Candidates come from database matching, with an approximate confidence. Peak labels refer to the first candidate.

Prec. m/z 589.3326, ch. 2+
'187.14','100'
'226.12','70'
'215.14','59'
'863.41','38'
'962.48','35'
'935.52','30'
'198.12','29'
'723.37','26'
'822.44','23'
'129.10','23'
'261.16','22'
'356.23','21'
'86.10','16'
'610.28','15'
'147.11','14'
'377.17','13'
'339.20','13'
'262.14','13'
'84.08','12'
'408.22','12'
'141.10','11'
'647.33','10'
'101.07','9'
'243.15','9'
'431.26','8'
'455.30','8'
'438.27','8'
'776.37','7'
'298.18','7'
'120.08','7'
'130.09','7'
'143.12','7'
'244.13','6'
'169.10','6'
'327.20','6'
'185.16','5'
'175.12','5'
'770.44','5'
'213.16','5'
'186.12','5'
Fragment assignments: 147.11 -> y1 +K; 261.16 -> y2 +N; 408.22 -> y3 +F; 610.28 -> y5 +SD; 723.37 -> y6 +L; 822.44 -> y7 +V; 935.52 -> y8 +L; 243.15 -> b2 +(cam)-GK; 356.23 -> b3 +L; 455.30 -> b4 +V; 770.44 -> b7 +LSD; 129.10 -> y1-H2O; 130.09 -> y1-NH3; 244.13 -> y2-NH3; 226.12 -> b2-NH3; 339.20 -> b3-NH3; 438.27 -> b4-NH3; 185.16 -> internal LV-CO; 213.16 -> internal LV; 84.08 -> immonium K-NH3; 86.10 -> immonium L/I; 120.08 -> immonium F
Ranking:
- (cam)-GKLVLSDFNK	low, 60%
- GK(cam)LVLSDFNK	very low, 10%
- something else	very low, 30%
Localization is not certain.
Observed mass: 1176.651 Da

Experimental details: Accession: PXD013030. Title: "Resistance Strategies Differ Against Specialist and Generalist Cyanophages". Sample conditions: organism: Synechococcus; treatment: cyanophage infection. Enzyme: trypsin. The fragmentation method was HCD, and the measurements were made on Q Exactive.